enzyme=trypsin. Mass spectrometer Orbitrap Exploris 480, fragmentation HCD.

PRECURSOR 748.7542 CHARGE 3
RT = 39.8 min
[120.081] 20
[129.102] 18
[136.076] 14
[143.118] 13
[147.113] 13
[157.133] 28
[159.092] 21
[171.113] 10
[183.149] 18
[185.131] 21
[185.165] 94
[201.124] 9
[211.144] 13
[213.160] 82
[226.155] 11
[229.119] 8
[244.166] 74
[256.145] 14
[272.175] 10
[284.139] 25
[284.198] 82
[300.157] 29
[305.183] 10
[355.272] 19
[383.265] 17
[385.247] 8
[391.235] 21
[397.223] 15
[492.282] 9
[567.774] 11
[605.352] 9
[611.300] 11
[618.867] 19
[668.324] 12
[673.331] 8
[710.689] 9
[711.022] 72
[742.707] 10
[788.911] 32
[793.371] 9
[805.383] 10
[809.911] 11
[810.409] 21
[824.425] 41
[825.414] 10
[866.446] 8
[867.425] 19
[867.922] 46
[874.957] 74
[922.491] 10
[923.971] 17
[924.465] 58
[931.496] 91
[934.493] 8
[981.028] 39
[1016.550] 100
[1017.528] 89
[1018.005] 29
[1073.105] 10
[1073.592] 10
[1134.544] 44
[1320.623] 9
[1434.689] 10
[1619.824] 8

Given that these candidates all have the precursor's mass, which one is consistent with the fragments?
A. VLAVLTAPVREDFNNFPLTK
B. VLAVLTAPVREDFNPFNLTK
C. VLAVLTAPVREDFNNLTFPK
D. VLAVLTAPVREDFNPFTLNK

VLAVLTAPVREDFNNLTFPK, choice C. How many b and y ions does each candidate match? 11 for A, 11 for B, 13 for C and 11 for D.

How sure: confident, 99%
Fragment annotation:
| m/z | ion |
|---|---|
| 120.08 | imm F |
| 129.10 | y(1)-H2O |
| 143.12 | int. AV-CO |
| 147.11 | y(1) |
| 171.11 | int. AV |
| 185.17 | a(2) |
| 213.16 | b(2) |
| 226.16 | y(2)-H2O |
| 244.17 | y(2) |
| 284.20 | b(3) |
| 355.27 | a(4) |
| 383.27 | b(4) |
| 385.25 | int. AVLT |
| 391.24 | y(3) |
| 492.28 | y(4) |
| 788.91 | y(13)(2+) |
| 824.43 | y(14)(2+) |
| 866.45 | y(15)-NH3(2+) |
| 874.96 | y(15)(2+) |
| 922.49 | y(16)-H2O(2+) |
| 931.50 | y(16)(2+) |
| 981.03 | y(17)(2+) |
| 1016.55 | y(18)(2+) |